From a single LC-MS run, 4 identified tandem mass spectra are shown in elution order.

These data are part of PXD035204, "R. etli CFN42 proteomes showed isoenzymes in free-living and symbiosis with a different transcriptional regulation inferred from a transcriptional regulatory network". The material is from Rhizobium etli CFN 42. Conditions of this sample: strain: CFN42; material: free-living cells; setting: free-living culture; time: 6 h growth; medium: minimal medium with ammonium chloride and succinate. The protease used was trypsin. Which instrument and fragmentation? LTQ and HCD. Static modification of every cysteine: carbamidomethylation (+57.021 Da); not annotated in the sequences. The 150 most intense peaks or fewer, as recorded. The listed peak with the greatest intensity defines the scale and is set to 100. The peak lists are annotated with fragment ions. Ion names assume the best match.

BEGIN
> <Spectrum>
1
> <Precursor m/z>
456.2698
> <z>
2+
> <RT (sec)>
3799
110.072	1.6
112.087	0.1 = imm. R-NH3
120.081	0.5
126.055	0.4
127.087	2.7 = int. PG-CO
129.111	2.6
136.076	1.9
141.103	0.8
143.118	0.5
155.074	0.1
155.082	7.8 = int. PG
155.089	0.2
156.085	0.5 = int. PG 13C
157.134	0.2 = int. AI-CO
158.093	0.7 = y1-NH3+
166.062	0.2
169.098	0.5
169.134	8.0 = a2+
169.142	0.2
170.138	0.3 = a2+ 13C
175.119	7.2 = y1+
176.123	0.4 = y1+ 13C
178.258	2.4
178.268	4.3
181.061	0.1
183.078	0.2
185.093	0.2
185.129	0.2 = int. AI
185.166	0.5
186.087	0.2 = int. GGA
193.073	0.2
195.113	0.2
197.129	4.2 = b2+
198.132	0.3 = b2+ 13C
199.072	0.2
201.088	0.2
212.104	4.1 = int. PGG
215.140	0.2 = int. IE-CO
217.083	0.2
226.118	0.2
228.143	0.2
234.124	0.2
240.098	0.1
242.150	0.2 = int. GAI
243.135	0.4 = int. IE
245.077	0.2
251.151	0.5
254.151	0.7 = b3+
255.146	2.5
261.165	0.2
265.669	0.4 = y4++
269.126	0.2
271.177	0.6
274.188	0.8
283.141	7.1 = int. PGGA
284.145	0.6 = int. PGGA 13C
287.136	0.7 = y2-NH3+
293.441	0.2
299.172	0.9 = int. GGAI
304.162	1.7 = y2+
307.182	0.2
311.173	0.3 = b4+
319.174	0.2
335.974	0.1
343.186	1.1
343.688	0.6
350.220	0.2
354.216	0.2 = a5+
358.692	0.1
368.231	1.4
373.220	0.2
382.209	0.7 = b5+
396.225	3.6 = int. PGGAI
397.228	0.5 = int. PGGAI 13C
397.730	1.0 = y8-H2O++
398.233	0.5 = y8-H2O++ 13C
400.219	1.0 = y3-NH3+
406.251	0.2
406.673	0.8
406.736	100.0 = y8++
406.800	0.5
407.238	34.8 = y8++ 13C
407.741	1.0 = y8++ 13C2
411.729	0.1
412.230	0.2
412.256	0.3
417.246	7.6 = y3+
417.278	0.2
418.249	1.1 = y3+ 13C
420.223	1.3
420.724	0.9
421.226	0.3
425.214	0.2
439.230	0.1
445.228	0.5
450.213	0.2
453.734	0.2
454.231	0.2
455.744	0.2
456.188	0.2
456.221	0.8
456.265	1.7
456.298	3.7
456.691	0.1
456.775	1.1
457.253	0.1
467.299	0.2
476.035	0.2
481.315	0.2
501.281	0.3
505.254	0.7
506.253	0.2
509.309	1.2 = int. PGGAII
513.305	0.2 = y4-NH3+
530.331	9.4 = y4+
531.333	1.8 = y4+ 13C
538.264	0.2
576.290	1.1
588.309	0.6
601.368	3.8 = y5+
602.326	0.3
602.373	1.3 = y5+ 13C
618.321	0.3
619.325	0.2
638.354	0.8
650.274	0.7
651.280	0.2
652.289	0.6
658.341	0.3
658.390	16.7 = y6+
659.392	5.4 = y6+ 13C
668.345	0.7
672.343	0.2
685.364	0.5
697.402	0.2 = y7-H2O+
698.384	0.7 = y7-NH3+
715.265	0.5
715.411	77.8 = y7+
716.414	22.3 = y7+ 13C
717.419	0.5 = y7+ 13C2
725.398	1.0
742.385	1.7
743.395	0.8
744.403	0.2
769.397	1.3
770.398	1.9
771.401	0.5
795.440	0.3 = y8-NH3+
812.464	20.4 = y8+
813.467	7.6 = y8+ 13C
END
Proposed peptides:
* VPGGAIIER: confident

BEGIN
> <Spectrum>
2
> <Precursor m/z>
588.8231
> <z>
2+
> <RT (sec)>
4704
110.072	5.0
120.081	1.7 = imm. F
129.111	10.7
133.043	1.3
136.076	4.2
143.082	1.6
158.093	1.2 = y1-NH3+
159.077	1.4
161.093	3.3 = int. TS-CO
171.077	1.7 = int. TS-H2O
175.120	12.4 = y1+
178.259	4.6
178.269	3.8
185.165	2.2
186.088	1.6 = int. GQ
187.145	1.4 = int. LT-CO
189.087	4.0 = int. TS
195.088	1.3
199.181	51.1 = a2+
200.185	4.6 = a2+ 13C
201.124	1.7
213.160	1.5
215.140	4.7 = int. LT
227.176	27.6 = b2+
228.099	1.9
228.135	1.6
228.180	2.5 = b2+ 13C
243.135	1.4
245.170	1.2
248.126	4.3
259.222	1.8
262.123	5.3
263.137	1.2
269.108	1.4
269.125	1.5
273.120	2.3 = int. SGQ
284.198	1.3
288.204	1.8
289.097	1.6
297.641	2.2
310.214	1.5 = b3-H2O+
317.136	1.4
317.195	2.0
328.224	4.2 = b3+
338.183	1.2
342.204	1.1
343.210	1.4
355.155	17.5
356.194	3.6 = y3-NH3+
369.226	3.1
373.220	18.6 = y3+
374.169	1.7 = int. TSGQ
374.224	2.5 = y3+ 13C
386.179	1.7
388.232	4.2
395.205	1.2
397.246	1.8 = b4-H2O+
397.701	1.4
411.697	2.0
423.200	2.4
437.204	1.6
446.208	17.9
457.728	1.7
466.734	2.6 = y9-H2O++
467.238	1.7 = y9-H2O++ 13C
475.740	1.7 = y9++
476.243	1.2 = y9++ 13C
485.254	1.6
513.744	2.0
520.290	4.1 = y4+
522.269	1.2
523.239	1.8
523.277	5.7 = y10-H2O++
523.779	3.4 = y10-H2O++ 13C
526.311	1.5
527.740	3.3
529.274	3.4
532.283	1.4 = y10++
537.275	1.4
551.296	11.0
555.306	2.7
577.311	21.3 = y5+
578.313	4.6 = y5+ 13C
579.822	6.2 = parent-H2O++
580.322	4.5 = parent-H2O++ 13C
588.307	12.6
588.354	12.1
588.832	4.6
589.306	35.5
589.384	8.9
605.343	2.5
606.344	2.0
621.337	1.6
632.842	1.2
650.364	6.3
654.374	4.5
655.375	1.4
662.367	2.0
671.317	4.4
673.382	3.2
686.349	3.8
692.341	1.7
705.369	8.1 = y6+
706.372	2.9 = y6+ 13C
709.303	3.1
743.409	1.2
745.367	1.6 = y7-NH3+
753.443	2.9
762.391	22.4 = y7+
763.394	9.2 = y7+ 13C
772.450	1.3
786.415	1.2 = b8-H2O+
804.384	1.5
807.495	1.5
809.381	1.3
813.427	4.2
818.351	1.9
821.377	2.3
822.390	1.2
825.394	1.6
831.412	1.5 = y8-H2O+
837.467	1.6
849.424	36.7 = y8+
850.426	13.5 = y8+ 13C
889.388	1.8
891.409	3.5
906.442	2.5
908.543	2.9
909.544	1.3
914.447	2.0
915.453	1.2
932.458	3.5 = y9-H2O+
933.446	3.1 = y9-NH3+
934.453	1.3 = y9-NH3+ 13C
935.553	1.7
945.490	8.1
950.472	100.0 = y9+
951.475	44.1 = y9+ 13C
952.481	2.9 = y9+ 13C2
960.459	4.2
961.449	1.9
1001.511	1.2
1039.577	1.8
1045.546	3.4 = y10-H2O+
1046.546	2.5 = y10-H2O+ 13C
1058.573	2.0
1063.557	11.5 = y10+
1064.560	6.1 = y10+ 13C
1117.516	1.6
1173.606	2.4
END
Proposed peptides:
* ILTSGQGFPTR: confident

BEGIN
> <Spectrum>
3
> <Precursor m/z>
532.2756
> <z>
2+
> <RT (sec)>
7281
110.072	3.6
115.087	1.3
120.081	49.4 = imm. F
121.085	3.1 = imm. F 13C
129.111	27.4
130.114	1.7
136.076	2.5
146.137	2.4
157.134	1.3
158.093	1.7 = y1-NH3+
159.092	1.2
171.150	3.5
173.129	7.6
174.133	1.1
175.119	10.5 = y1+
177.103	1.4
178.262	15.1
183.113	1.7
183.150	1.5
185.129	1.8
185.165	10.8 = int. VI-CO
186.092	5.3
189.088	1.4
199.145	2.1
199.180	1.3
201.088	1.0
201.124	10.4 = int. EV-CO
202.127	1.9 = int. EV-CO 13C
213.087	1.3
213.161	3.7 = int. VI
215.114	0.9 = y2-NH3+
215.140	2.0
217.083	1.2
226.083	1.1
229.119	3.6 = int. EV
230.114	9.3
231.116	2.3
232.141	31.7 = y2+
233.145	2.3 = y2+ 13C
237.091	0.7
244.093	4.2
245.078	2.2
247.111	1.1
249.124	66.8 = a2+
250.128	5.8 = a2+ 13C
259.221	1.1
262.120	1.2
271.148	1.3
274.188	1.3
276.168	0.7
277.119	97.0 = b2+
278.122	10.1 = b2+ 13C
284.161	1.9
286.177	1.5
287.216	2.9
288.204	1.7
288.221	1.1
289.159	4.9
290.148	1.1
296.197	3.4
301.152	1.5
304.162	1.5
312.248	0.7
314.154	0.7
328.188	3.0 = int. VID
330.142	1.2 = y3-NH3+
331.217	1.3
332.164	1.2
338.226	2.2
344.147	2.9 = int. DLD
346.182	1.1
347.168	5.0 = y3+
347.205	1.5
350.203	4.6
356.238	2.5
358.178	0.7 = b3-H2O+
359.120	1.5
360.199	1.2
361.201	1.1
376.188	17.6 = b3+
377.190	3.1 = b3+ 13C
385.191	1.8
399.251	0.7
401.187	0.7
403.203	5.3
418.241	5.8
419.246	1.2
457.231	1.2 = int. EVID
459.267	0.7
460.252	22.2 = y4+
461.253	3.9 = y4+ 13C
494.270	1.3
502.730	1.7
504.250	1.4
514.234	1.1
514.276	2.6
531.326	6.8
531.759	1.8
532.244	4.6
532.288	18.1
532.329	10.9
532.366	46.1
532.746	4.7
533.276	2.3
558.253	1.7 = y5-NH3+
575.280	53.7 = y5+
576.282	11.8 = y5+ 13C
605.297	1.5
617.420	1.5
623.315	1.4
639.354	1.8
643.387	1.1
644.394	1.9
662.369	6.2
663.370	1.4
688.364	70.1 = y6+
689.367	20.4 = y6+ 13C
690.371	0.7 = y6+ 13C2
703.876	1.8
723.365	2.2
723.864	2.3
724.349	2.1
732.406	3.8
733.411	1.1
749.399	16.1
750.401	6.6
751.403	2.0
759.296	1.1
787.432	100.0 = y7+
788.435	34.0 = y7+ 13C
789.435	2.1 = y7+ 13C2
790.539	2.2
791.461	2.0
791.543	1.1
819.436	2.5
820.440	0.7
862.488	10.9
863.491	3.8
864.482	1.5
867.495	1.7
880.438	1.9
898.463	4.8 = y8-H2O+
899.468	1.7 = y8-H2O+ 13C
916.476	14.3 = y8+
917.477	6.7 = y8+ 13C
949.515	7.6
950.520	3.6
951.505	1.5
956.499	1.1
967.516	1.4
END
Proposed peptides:
* FEVIDLDGR: confident

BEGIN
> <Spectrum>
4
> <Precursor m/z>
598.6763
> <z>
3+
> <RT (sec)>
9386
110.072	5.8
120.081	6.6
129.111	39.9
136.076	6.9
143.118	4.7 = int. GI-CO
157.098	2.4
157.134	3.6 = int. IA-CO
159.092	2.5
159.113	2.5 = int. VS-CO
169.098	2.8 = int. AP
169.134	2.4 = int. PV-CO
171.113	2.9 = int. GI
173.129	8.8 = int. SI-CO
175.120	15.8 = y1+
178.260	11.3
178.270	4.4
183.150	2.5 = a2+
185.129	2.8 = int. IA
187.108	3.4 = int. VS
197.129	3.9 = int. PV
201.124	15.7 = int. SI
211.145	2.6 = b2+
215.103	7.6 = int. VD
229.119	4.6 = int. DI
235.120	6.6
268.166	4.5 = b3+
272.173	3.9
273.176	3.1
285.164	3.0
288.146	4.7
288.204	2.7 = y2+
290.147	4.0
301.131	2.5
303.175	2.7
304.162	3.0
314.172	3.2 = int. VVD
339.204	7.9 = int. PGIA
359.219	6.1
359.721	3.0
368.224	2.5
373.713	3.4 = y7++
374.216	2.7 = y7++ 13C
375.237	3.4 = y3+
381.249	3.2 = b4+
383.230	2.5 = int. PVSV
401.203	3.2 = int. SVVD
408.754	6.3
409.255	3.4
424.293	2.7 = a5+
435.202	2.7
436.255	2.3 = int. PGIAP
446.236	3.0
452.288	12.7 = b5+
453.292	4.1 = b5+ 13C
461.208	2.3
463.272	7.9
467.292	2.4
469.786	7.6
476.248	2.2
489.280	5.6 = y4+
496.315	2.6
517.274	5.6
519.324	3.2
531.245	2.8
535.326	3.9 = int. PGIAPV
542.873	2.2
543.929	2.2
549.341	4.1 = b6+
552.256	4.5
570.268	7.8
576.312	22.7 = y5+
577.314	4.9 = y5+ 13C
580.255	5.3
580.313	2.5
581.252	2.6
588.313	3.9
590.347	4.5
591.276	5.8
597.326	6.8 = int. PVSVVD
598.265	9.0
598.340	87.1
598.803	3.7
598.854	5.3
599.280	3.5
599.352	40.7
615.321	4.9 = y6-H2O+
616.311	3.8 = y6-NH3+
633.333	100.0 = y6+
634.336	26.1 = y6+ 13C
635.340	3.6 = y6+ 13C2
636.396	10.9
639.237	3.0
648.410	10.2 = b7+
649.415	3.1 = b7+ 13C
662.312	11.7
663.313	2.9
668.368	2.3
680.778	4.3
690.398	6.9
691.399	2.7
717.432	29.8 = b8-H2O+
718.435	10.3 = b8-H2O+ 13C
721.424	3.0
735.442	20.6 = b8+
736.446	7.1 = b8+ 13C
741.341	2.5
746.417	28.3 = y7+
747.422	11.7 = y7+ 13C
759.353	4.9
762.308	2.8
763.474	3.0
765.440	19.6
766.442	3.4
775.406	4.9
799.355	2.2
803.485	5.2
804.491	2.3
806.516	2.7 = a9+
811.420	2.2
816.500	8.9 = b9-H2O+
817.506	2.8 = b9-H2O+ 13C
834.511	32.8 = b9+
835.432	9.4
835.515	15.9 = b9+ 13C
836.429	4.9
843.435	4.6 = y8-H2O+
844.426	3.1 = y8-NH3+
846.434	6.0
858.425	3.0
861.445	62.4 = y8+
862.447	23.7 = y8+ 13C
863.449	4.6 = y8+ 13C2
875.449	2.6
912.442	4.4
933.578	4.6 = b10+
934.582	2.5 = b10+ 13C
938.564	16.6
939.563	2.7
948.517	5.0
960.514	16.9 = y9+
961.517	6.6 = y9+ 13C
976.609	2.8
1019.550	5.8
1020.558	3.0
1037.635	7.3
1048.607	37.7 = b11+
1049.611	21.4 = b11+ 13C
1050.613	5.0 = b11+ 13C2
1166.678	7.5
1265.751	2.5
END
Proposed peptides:
* LPGIAPVSVVDIGSNSIR: confident